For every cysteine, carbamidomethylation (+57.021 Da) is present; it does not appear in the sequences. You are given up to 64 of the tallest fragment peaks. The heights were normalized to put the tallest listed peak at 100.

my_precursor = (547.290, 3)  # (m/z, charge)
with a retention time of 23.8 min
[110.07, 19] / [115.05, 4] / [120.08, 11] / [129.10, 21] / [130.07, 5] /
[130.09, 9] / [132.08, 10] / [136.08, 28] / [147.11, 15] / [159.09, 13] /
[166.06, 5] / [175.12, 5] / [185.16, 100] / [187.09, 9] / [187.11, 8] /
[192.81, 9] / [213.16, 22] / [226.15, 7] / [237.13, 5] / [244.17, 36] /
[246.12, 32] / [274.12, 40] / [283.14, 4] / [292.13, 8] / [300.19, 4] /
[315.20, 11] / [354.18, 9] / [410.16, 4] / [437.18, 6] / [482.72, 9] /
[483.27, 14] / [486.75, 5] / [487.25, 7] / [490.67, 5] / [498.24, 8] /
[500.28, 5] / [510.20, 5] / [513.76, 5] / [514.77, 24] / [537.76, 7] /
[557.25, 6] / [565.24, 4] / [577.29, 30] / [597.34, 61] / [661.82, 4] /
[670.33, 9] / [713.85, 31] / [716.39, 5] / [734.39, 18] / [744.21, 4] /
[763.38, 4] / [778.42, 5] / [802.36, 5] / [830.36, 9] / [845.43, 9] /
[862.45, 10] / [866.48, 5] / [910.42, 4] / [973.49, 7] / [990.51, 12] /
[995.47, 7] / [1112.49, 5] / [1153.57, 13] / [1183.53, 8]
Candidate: LVSWYQ[+0.9840]QHPGKAPK
ID confidence: 45%
Could also be: LVSWYQQ[+0.9840]HPGKAPK (prob. 35%); anything else (prob. 20%)
Peak assignments, assuming the first:
[110.07, 19] [immonium H] / [115.05, 4] [none] / [120.08, 11] [none] / [129.10, 21] [y1-H2O] / [130.07, 5] [none] /
[130.09, 9] [y1-NH3] / [132.08, 10] [none] / [136.08, 28] [immonium Y] / [147.11, 15] [y1] / [159.09, 13] [immonium W] /
[166.06, 5] [none] / [175.12, 5] [none] / [185.16, 100] [a2] / [187.09, 9] [none] / [187.11, 8] [none] /
[192.81, 9] [none] / [213.16, 22] [b2] / [226.15, 7] [y2-H2O] / [237.13, 5] [none] / [244.17, 36] [y2] /
[246.12, 32] [none] / [274.12, 40] [none] / [283.14, 4] [none] / [292.13, 8] [none] / [300.19, 4] [b3] /
[315.20, 11] [y3] / [354.18, 9] [none] / [410.16, 4] [none] / [437.18, 6] [SWY internal] / [482.72, 9] [none] /
[483.27, 14] [none] / [486.75, 5] [none] / [487.25, 7] [none] / [490.67, 5] [none] / [498.24, 8] [none] /
[500.28, 5] [none] / [510.20, 5] [none] / [513.76, 5] [none] / [514.77, 24] [none] / [537.76, 7] [none] /
[557.25, 6] [none] / [565.24, 4] [none] / [577.29, 30] [none] / [597.34, 61] [none] / [661.82, 4] [none] /
[670.33, 9] [none] / [713.85, 31] [none] / [716.39, 5] [none] / [734.39, 18] [none] / [744.21, 4] [none] /
[763.38, 4] [none] / [778.42, 5] [none] / [802.36, 5] [none] / [830.36, 9] [none] / [845.43, 9] [none] /
[862.45, 10] [none] / [866.48, 5] [none] / [910.42, 4] [none] / [973.49, 7] [none] / [990.51, 12] [none] /
[995.47, 7] [none] / [1112.49, 5] [none] / [1153.57, 13] [none] / [1183.53, 8] [none]

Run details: The analysed material came from Homo sapiens. Fragmentation technique: HCD.